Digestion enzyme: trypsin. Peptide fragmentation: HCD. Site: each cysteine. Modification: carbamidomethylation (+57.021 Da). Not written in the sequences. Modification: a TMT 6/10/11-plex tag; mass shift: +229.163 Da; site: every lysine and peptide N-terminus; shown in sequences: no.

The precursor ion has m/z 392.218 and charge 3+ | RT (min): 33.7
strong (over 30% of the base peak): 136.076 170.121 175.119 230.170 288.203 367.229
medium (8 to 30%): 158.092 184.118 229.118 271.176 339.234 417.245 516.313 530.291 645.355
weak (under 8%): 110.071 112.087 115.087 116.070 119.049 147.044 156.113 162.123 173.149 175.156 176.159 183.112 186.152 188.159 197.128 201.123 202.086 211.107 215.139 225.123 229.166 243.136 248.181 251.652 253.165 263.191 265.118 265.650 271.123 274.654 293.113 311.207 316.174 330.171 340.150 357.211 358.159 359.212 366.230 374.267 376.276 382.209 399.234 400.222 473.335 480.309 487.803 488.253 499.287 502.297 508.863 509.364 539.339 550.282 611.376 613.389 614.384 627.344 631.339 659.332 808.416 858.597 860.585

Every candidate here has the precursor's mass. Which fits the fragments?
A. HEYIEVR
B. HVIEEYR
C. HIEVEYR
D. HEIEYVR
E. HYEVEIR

E

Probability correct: 0.99
Fragment assignments: Imm-H = 110.07, Imm-R-NH3 = 112.09, Imm-Y = 136.08, y(1)-NH3 = 158.09, y(1) = 175.12, b(1)++ = 184.12, internal-EV-CO = 201.12, internal-EV-H2O = 211.11, internal-EI-CO = 215.14, internal-EI-H2O = 225.12, internal-EV = 229.12, cleaved tag = 230.17, internal-EI = 243.14, internal-YE-CO = 265.12, b(2)++ = 265.65, y(2)-NH3 = 271.18, y(2) = 288.20, internal-YE = 293.11, b(3)++ = 330.17, a(1) = 339.23, internal-EVE-H2O = 340.15, internal-EVE = 358.16, b(1) = 367.23, y(3)-H2O = 399.23, y(3)-NH3 = 400.22, y(3) = 417.25, y(4)-NH3 = 499.29, a(2) = 502.30, y(4) = 516.31, b(2) = 530.29, y(5)-H2O = 627.34, a(3) = 631.34, y(5) = 645.36, b(3) = 659.33, y(6) = 808.42